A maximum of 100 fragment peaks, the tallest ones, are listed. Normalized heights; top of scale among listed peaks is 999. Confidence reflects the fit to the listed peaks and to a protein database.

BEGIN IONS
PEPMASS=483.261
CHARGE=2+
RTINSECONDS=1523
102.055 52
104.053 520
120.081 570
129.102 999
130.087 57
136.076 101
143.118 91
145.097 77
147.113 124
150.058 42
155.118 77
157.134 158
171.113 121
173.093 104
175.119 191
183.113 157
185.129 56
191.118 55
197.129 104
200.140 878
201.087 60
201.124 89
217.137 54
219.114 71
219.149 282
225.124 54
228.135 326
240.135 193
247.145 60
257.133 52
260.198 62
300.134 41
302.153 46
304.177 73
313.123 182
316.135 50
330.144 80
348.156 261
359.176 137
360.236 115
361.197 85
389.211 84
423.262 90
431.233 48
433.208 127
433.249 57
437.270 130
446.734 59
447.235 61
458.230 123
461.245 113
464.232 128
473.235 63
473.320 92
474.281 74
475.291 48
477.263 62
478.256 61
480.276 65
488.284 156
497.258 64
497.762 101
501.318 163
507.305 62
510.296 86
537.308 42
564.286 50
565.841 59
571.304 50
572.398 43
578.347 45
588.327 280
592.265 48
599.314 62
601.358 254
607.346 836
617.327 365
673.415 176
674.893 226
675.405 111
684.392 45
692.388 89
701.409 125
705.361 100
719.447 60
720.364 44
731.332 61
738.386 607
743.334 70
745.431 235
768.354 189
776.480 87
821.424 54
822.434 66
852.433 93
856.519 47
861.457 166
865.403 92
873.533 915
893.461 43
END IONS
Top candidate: NLMPSYIK
How sure: almost certain, 99%
Modifications: none
Matched intensity: 36%
Cleavages seen: 6 of 7
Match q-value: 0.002
Precursor neutral mass: 964.507 Da
Cleavage: one end was not made by the enzyme
Annotated peaks: y1 = 147.11; y2 = 260.20; y3 = 423.26; y4 = 510.30; y5 = 607.35; y5++ = 304.18; y6 = 738.39; b2 = 228.14; b3 = 359.18; y1-H2O = 129.10; y1-NH3 = 130.09; a2 = 200.14; internal-MPS = 316.14; internal-PSY-H2O = 330.14; internal-PSY = 348.16; immonium M = 104.05; immonium Y = 136.08

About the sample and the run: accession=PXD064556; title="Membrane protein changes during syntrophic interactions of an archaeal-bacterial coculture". The study covers Nitratidesulfovibrio vulgaris str. Hildenborough and Methanococcus maripaludis S2. The proteins underwent trypsin digestion. Fragment spectra were generated by HCD and measured on Orbitrap Exploris 480.